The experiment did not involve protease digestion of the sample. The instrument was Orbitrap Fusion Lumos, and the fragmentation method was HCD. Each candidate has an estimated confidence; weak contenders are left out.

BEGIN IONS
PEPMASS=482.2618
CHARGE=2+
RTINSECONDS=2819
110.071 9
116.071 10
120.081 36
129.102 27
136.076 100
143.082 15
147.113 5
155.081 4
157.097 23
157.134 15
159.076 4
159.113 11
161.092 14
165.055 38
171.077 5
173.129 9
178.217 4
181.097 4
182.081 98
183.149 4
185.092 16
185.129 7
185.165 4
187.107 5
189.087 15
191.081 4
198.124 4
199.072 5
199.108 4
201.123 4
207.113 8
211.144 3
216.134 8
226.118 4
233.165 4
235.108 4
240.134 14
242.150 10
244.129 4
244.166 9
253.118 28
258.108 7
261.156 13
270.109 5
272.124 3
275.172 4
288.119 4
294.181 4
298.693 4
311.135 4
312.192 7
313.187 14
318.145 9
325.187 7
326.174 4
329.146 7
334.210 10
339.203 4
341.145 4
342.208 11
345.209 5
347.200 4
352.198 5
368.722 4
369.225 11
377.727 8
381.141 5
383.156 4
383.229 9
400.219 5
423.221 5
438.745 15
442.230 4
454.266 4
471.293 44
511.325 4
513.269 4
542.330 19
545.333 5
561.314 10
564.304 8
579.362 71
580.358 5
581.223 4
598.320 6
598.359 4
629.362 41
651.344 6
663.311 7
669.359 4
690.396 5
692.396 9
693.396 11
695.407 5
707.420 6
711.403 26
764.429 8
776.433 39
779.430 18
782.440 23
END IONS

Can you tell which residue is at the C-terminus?
Tyrosine, written Y.

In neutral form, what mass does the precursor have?
Applying (m/z − 1.00728) × 2 yields 962.509 Da.

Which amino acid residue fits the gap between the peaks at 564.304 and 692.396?
gap=128.092; residue=lysine (K); residue mass=128.095

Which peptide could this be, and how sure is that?
- SPSKPTLAY (firm, 99%)

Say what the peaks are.
182.08 is y1 | 253.12 is y2 | 564.30 is y5 | 692.40 is y6 | 779.43 is y7 | 438.75 is y8^2 | 185.09 is b2 | 272.12 is b3 | 400.22 is b4 | 598.32 is b6 | 711.40 is b7 | 782.44 is b8 | 235.11 is y2-H2O | 240.13 is b5-H2O^2 | 693.40 is b7-H2O | 347.20 is b7-H2O^2 | 764.43 is b8-H2O | 157.10 is a2 | 244.13 is a3 | 294.18 is int PTL-H2O | 312.19 is int PTL | 313.19 is int PSK | 383.23 is int PTLA | 136.08 is Imm-Y
Looks chimeric with: STFSAPLNK, 2+, precursor 482.76. Ions: 147.11 is y1 | 189.09 is b2 | 261.16 is y2 | 471.29 is y4 | 542.33 is y5 | 629.36 is y6 | 776.43 is y7